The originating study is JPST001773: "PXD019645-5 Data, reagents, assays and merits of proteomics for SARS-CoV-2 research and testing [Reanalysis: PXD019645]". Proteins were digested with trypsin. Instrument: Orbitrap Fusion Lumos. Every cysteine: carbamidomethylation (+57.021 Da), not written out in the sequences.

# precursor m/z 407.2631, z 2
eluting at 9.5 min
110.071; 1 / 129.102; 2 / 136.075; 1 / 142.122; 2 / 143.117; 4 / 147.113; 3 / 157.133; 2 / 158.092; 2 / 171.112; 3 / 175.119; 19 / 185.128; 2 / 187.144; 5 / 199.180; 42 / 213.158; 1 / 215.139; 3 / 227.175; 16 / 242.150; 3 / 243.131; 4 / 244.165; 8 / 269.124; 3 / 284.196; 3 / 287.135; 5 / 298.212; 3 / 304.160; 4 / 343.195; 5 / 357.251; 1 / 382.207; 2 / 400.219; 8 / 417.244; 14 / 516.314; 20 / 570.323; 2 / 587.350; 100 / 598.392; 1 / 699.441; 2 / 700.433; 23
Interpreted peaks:
y(1) +R: 175.119
y(2) +E: 304.160
y(3) +L: 417.244
y(5) +GL: 587.350
y(6) +L: 700.433
b(2) +LL: 227.175
b(3) +G: 284.196
y(1)-NH3: 158.092
y(2)-NH3: 287.135
y(3)-NH3: 400.219
y(5)-NH3: 570.323
a(2): 199.180
internal LG-CO: 143.117
internal LG: 171.112
internal LE-CO: 215.139
internal LE: 243.131
First choice: LLGLLER [long shot] / ILGLLER [long shot] / LIGLLER [long shot]
The I/L forms fit the peaks equally well.